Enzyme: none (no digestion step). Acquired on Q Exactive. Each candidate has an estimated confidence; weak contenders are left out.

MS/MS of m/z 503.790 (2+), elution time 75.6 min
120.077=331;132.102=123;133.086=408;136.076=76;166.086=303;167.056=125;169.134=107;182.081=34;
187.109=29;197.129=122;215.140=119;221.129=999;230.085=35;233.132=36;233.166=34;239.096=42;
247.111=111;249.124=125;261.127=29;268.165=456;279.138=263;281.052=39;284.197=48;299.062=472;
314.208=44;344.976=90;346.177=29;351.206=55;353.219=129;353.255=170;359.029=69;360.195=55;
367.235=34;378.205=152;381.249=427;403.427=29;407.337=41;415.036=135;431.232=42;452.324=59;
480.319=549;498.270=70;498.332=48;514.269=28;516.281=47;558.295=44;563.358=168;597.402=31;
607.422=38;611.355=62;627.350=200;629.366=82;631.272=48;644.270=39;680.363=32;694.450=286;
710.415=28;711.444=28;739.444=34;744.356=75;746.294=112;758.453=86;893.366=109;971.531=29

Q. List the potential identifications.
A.
1. TFPVAIVM(ox)L (very strong, 99%)

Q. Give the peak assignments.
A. 132.102: y1, 215.140: y2-CH4SO, 221.129: a2, 249.124: b2, 261.127: y2-H2O, 268.165: internal-PVA, 279.138: y2, 284.197: internal-VAI, 314.208: y3-CH4SO, 346.177: b3, 360.195: y3-H2O, 378.205: y3, 381.249: internal-PVAI, 431.232: internal-AIVM(ox), 480.319: internal-PVAIV, 498.270: b5-H2O, 498.332: y5-CH4SO, 516.281: b5, 597.402: y6-CH4SO, 611.355: b6-H2O, 627.350: internal-PVAIVM(ox), 629.366: b6, 694.450: y7-CH4SO, 758.453: y7

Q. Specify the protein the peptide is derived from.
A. Deoxyribose-phosphate aldolase (DERA, Q9Y315), residues 229 to 237.

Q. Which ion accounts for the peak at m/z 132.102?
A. The ion y1 gives the peak at m/z 132.102; it corresponds to the last residue (L), charge 1+.

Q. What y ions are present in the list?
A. y1, y2, y3 and y7.

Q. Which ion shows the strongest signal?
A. m/z 221.129 represents a2, namely the first 2 residues (TF), charge 1+, minus CO.